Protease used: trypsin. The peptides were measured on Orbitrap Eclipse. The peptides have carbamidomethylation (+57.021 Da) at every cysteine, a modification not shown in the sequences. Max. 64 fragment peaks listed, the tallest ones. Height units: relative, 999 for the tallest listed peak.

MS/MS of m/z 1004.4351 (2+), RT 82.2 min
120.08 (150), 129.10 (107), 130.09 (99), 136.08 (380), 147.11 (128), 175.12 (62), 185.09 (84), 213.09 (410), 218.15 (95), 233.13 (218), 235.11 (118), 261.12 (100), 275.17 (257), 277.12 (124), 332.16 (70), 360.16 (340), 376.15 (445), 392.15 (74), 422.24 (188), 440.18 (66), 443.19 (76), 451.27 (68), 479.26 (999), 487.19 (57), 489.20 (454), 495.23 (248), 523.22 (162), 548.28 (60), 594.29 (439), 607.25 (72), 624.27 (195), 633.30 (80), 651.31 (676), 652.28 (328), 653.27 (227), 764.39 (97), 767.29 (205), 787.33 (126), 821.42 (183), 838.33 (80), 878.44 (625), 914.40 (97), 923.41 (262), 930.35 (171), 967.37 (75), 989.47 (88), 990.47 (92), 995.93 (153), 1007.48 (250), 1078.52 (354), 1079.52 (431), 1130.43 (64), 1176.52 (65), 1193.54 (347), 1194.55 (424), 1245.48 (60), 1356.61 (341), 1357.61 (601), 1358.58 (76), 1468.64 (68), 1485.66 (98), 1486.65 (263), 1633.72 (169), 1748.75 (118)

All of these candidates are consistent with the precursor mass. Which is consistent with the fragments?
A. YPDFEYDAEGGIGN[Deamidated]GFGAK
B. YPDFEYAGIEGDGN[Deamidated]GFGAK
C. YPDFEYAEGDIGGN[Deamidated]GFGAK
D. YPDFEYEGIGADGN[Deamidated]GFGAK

Pick A, YPDFEYDAEGGIGN[Deamidated]GFGAK. Matching b and y ions: 20 for A, 13 for B, 14 for C and 14 for D.

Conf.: 99%
Labelled peaks:
120.08	immonium F
129.10	y1-18
130.09	y1-17
136.08	immonium Y
147.11	y1
185.09	int(PD-28)
213.09	int(PD)
218.15	y2
233.13	a2
261.12	b2
275.17	y3
277.12	int(FE)
360.16	int(PDF)
376.15	b3
392.15	int(DFE)
422.24	y4
440.18	int(FEY)
479.26	y5
489.20	int(PDFE)
495.23	a4
523.22	b4
594.29	y6
651.31	y7
764.39	y8
767.29	int(PDFEYD)
821.42	y9
878.44	y10
914.40	y18-17(2+)
930.35	b7
989.47	y11-18
990.47	y11-18 M+1
995.93	parent-17(2+)
1007.48	y11
1078.52	y12
1079.52	y12 M+1
1130.43	b9
1176.52	y13-17
1193.54	y13
1194.55	y13 M+1
1356.61	y14
1485.66	y15